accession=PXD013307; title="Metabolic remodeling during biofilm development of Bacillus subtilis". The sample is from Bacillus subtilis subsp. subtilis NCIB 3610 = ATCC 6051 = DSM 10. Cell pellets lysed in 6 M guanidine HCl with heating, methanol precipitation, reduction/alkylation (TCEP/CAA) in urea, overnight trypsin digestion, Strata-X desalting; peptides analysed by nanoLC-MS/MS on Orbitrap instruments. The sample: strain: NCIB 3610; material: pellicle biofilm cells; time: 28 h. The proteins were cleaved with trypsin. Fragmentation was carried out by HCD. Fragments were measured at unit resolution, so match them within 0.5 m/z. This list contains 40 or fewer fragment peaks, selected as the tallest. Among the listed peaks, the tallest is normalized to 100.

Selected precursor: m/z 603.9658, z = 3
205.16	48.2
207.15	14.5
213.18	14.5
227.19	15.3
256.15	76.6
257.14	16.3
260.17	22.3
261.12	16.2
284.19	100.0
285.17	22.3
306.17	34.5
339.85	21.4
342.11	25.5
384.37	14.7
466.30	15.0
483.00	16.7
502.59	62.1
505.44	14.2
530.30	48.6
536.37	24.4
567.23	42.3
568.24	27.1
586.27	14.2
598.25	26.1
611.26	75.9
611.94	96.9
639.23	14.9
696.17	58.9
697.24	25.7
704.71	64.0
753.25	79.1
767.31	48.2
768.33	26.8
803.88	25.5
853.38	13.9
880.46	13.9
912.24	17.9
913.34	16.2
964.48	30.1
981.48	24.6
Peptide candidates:
1. GFTPWPDELAETYRK (confident)
Mods: none
Calculated monoisotopic mass: 1808.8733 Da
Precursor error: +1.2 ppm
Bonds covered: 10 of 14
Organism: Bacillus subtilis
Precursor neutral mass: 1808.876 Da
Fragment annotation:
205.16	48.2 (b2)
207.15	14.5 (none)
213.18	14.5 (none)
227.19	15.3 (none)
256.15	76.6 (none)
257.14	16.3 (none)
260.17	22.3 (none)
261.12	16.2 (none)
284.19	100.0 (y4²⁺)
285.17	22.3 (none)
306.17	34.5 (b3)
339.85	21.4 (none)
342.11	25.5 (none)
384.37	14.7 (y6²⁺)
466.30	15.0 (y3)
483.00	16.7 (none)
502.59	62.1 (y12³⁺)
505.44	14.2 (y8²⁺)
530.30	48.6 (none)
536.37	24.4 (none)
567.23	42.3 (y4)
568.24	27.1 (none)
586.27	14.2 (none)
598.25	26.1 (parent-H2O³⁺)
611.26	75.9 (y10²⁺)
611.94	96.9 (none)
639.23	14.9 (none)
696.17	58.9 (y5)
697.24	25.7 (y5 iso1)
704.71	64.0 (y11²⁺)
753.25	79.1 (y12²⁺)
767.31	48.2 (y6)
768.33	26.8 (y6 iso1)
803.88	25.5 (y13²⁺)
853.38	13.9 (none)
880.46	13.9 (y7)
912.24	17.9 (b8-H2O)
913.34	16.2 (none)
964.48	30.1 (none)
981.48	24.6 (none)